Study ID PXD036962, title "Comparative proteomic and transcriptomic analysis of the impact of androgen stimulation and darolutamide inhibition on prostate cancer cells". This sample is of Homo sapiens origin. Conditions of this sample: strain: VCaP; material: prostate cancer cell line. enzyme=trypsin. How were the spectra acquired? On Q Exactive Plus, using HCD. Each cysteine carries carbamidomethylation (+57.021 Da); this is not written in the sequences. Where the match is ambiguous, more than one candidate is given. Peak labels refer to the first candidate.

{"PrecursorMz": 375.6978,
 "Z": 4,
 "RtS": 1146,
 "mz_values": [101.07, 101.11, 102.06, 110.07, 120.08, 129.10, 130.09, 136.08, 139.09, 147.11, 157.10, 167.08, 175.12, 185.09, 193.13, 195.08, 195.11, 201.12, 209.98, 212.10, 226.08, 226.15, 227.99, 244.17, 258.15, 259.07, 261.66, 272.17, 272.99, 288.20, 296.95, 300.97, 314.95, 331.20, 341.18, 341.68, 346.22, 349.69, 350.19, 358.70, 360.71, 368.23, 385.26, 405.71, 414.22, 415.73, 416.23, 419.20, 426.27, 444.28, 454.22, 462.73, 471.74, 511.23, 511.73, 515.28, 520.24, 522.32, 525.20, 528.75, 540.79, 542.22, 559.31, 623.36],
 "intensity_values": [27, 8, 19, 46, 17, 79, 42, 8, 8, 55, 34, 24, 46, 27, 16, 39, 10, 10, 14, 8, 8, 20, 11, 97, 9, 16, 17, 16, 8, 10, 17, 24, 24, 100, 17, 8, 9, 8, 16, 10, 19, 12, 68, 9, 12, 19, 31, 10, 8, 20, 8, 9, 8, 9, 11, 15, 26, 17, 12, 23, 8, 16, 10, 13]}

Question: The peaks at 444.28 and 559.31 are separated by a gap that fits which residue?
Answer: It works out to 115.03, which fits aspartate (D) (residue mass 115.03).

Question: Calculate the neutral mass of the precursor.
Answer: Taking the proton mass 1.00728 off the m/z and then multiplying by 4 gives 1498.762 Da.

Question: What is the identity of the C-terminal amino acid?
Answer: Residue: lysine (K).

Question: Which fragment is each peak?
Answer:
ion	m/z
y3	331.20
y2	244.17
b2++	129.10
y1	147.11
y1-NH3	130.09
y3-H2O++	157.10
imm(Q)	101.07
int. PS	185.09
b9-NH3++	520.24
int. PS-H2O	167.08
b9++	528.75
y2-H2O	226.15
y4	444.28
imm(E)	102.06
b6-H2O++	341.18
int. PSQND	542.22
b6++	350.19
b4	515.28
b3-H2O	368.23
b7++	414.22
int. IS	201.12
y5	559.31
b4++	258.15
b7-NH3++	405.71
b8-NH3++	462.73
a1	101.11
b6-NH3++	341.68
y4-H2O	426.27

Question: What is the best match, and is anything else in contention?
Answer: KKEEPSQNDISPK (99%)

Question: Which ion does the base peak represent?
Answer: The annotation at m/z 331.20 is y3, which stands for the last 3 residues (SPK), charge 1+.

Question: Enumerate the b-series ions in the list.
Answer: b2, b4, b6, b7 and b9.

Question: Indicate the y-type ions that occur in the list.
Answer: y1, y2, y3, y4 and y5.